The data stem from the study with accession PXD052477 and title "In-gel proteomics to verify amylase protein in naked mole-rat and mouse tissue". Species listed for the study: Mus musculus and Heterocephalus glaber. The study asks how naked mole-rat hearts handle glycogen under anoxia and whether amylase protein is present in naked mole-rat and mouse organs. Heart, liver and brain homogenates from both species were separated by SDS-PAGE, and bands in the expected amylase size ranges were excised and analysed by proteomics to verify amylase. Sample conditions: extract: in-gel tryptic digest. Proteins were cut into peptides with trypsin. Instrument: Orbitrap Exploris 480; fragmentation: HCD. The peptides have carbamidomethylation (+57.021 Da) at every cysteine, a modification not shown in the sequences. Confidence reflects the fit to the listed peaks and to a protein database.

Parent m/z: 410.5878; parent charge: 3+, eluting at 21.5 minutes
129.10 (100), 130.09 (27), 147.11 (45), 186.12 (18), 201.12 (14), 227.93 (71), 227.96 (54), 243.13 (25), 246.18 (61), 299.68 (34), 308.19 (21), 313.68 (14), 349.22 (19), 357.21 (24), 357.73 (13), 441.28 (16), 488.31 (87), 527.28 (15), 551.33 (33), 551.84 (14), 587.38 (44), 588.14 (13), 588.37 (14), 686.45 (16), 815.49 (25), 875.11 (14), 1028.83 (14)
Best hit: KTGKEVVLEVK (confidence 99%)
Modified residues: none | Molecular formula: C55H100N14O17 | Precursor error: +2.0 ppm | Share of listed intensity explained: 63% | Bond coverage: 7 of 10 | Neutral mass: 1228.742 Da | Residues whose order the peaks leave open: T2-K4, L8-E9
Peak labels:
| m/z | ion |
|---|---|
| 129.10 | y1-H2O |
| 488.31 | y4 |
| 246.18 | y2 |
| 147.11 | y1 |
| 587.38 | y5 |
| 551.33 | y10^2+ |
| 130.09 | y1-NH3 |
| 243.13 | int LE |
| 815.49 | y7 |
| 357.21 | y3-H2O |
| 186.12 | int GK |
| 686.45 | y6 |
| 527.28 | b5-NH3 |
| 313.68 | b6-NH3^2+ |